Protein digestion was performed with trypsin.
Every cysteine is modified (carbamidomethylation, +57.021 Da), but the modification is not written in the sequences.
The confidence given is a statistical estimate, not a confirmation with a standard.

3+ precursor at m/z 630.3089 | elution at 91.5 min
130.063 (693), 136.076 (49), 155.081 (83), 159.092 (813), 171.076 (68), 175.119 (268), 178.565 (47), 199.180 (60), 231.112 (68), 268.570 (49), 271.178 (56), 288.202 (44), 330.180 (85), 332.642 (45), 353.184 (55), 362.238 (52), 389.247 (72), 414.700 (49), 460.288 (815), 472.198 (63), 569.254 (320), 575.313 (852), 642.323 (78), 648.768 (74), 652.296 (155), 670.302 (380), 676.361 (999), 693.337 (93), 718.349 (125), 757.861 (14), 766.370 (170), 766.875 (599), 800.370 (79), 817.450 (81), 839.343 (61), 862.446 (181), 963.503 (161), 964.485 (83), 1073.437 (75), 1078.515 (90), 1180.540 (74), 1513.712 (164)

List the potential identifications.
(pyro)-QFVPPGTTDTWTDATLR
Estimated probability: 99%

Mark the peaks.
175.119 = y1, 288.202 = y2, 389.247 = y3, 460.288 = y4, 575.313 = y5, 676.361 = y6, 862.446 = y7, 963.503 = y8, 1078.515 = y9, 766.370 = y14++, 271.178 = y2-NH3, 1513.712 = y14-H2O, 757.861 = y14-NH3++, 231.112 = a2, 330.180 = a3, 155.081 = internal PG, 353.184 = internal PPGT, 569.254 = internal PPGTTD, 159.092 = imm(W)

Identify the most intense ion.
m/z 676.361 is y6: the last 6 residues (TDATLR), charge 1+.

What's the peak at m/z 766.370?
m/z 766.370 is assigned as y14++, that is, the last 14 residues (PPGTTDTWTDATLR), charge 2+.

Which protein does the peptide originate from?
Mannose-6-phosphate isomerase (SMACR_09165, A0A8S8ZWY9), residues 169 to 185.